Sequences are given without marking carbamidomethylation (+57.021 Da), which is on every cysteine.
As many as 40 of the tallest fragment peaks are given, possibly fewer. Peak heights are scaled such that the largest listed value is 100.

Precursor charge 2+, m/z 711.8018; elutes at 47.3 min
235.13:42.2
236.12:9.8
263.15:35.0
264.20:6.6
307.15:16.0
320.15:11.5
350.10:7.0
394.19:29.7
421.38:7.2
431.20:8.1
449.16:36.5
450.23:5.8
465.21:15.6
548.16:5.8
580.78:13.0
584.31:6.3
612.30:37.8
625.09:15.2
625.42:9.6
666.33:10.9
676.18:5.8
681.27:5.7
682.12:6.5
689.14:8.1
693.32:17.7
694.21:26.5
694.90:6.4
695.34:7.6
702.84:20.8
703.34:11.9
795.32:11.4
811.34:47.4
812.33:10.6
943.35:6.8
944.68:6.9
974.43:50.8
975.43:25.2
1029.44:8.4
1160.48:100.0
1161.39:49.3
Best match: YVGEYVSCASCK, probability 0.99
Modified residues: only the fixed ones
Chemical formula: C60H91N15O21S2
Backbone bonds with an ion: 8 of 11
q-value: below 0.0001
Order not shown by the fragments: Y1-V2, V6-S7, C11-K12
Marked peaks: {"235.13": "a2", "263.15": "b2", "307.15": "y2", "320.15": "b3", "394.19": "y3", "431.20": "b4-H2O", "449.16": "b4", "450.23": "b4+i", "465.21": "y4", "580.78": "y10(2+)", "584.31": "a5", "612.30": "b5", "625.09": "y5", "693.32": "b6-H2O", "694.21": "y6-H2O", "702.84": "p-H2O(2+)", "811.34": "y7", "812.33": "y7+i", "974.43": "y8", "975.43": "y8+i", "1029.44": "b9", "1160.48": "y10", "1161.39": "y10+i"}

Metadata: Taxonomy: Prymnesium parvum. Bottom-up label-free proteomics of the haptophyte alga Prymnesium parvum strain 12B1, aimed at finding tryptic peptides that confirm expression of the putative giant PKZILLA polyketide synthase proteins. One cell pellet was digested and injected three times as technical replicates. Enzyme used for proteolysis: trypsin. MS2 spectra: CID, acquired on Orbitrap Fusion. Fragments were measured at unit resolution, so match them within 0.5 m/z.